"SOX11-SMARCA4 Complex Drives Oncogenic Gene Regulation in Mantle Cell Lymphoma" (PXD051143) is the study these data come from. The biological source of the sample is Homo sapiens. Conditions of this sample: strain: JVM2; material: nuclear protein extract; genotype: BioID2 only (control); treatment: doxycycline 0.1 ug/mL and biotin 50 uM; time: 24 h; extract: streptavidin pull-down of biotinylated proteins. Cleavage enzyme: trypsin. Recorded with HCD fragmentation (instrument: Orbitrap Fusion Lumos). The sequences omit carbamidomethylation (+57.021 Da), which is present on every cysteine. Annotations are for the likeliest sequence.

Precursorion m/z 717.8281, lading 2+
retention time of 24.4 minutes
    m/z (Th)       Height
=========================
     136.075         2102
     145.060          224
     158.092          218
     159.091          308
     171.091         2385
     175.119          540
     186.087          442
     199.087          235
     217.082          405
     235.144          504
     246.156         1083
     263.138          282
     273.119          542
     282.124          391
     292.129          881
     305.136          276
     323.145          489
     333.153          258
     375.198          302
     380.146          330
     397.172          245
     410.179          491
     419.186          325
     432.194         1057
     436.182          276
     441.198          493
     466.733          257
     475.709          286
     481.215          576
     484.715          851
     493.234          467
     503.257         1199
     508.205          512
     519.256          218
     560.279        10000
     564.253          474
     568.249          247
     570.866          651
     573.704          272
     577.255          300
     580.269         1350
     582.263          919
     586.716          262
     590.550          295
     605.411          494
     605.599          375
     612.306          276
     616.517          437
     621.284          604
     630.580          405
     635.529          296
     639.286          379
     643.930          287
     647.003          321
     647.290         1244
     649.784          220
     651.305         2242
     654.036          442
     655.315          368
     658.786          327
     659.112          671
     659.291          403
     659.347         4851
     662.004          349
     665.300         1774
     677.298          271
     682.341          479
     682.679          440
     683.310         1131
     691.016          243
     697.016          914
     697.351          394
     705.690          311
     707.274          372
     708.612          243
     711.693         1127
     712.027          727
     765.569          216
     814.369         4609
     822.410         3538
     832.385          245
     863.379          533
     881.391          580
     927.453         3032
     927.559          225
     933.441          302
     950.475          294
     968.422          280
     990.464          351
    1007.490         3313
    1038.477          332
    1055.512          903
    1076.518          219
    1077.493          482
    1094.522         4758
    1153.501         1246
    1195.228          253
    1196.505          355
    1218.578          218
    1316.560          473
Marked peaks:
mz,ion
175.119,y1
493.234,y5
580.269,y6
651.305,y7
814.369,y8
927.453,y9
1055.512,y10
1218.578,y11
217.082,b2
380.146,b3
508.205,b4
621.284,b5
158.092,y1-NH3
419.186,y4-NH3
282.124,y6-NH3 2+
1038.477,y10-NH3
519.256,y10-H2O 2+
658.786,y12-NH3 2+
136.075,immonium Y
659.291,y12-NH3 2+ iso1
Best match: TDYQLYASGSSSR
How sure: 99%
Other possibilities: none in contention
PTMs: none
Precursor mass error: -0.4 ppm
Matched intensity: 23%
Backbone bonds with an ion: 8 of 12
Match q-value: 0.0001
From protein: TAF5-like RNA polymerase II p300/CBP-associated factor-associated factor 65 kDa subunit 5L (TAF5L, O75529)
Location: 205-217
Species: Homo sapiens
Neutral mass: 1433.642 Da